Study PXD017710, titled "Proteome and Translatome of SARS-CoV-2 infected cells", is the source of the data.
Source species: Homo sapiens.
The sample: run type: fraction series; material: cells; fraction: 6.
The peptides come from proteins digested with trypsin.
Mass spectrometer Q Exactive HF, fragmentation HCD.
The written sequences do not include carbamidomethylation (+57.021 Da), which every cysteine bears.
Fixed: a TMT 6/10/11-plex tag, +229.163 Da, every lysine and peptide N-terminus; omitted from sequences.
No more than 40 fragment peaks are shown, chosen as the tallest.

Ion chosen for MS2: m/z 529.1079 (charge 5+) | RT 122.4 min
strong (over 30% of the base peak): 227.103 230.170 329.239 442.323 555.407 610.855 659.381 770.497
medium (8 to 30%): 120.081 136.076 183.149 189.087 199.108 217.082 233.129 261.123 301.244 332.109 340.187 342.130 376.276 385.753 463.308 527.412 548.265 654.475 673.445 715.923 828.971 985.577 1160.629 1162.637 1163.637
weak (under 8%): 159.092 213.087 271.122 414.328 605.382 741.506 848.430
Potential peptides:
- VLIVSEDPELPYMRPPLSK: 0.99
PTMs: only the fixed ones
Formula: C116[13C]8H203N25[15N]2O33S
Calculated monoisotopic mass: 2640.4966 Da
Error: +2.4 ppm
Explained intensity: 91%
Cleavages seen: 13 of 18
From protein: Apoptosis-inducing factor 1, mitochondrial (AIFM1, O95831)
Protein's organism: Homo sapiens
Precursor neutral mass: 2640.503 Da
Residues the ladder does not order: E6-D7, P8-E9, Y12-R14, P16-L17
Assignments:
y1: 376.276
y2: 463.308
y4: 673.445
y5: 770.497
y5(2+): 385.753
y8(2+): 610.855
y9(2+): 659.381
y10(2+): 715.923
y12(2+): 828.971
b1: 329.239
b2: 442.323
b3: 555.407
b4: 654.475
b5: 741.506
b7: 985.577
a1: 301.244
a2: 414.328
a3: 527.412
internal SE-CO: 189.087
internal PE-CO: 199.108
internal DP: 213.087
internal SE: 217.082
internal PE: 227.103
internal PY-CO: 233.129
internal PY: 261.123
internal SED: 332.109
internal PEL: 340.187
internal EDP: 342.130
internal PYMR: 548.265
imm. Y: 136.076
cleaved tag: 230.170